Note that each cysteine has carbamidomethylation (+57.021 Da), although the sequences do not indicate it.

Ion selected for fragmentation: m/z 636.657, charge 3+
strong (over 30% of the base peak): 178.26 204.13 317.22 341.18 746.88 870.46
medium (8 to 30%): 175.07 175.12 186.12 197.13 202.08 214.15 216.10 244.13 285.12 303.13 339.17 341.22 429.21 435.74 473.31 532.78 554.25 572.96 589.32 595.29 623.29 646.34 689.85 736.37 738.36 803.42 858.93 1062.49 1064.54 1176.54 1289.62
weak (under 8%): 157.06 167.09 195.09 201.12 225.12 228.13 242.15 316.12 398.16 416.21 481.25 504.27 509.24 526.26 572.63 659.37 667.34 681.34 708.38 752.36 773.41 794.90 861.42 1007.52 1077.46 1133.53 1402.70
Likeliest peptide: SSQLNSNLGHPNADGVIGK (confidence 99%)
Share of listed intensity explained: 62%; Bonds covered: 14 of 18; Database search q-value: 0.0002
Assignments: 157.06 b2-H2O, 167.09 internal GH-CO, 175.07 b2, 186.12 y2-H2O, 195.09 internal GH, 202.08 internal NS, 204.13 y2, 214.15 internal QL-CO, 216.10 internal SQ, 228.13 internal LN, 242.15 internal QL, 285.12 b3-H2O, 303.13 b3, 316.12 internal NSN, 317.22 y3, 398.16 internal PNAD, 416.21 b4, 429.21 internal LNSN, 435.74 y9++, 473.31 y5, 504.27 y10++, 532.78 y11++, 554.25 internal PNADGV, 589.32 y12++, 646.34 y13++, 659.37 y7, 681.34 y14-NH3++, 689.85 y14++, 738.36 y15-NH3++, 746.88 y15++, 773.41 y8, 794.90 y16-NH3++, 803.42 y16++, 858.93 y17-NH3++, 870.46 y9, 1007.52 y10, 1064.54 y11

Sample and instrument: Enzymatic digestion was performed using trypsin. MS/MS on Orbitrap Fusion Lumos, fragmentation by HCD.